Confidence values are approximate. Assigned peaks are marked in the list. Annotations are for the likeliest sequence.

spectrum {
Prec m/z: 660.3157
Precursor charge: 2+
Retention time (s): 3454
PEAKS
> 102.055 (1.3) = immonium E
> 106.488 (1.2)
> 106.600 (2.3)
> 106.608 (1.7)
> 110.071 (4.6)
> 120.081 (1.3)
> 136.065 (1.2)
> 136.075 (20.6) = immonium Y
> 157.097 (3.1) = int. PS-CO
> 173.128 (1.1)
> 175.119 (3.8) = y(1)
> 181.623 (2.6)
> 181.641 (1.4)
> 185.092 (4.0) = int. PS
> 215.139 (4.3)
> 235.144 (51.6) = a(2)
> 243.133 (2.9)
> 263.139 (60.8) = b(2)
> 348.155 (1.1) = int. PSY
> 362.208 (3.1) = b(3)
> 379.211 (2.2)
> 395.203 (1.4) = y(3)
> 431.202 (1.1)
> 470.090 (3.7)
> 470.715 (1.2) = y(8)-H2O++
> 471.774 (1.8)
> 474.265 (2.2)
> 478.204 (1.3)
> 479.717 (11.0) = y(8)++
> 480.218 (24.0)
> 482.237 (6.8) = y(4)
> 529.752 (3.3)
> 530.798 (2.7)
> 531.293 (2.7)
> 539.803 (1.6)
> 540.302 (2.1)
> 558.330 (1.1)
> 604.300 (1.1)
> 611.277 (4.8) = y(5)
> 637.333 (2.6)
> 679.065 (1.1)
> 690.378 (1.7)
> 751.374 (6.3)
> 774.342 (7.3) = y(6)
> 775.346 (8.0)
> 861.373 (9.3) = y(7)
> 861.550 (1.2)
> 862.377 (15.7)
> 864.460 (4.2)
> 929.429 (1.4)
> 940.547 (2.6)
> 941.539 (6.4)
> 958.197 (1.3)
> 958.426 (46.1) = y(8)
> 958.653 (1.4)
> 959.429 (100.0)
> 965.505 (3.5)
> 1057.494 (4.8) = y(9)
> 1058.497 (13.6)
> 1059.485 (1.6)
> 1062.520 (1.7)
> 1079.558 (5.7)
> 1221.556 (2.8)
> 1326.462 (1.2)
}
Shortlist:
- VYVPSYESYGR - very strong
Mods: none
Chemical formula: C61H86N14O19
Theoretical neutral mass: 1318.6194 Da
Bonds covered: 8 of 10
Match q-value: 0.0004

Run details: The sample was sourced from Arabidopsis thaliana. Sample details: genotype: DCS3 overexpression (HA tag); treatment: immunoprecipitation bait DCS3 (HA tag). Proteolytic enzyme: trypsin. Instrument used: Orbitrap Fusion. Fragmentation used: HCD.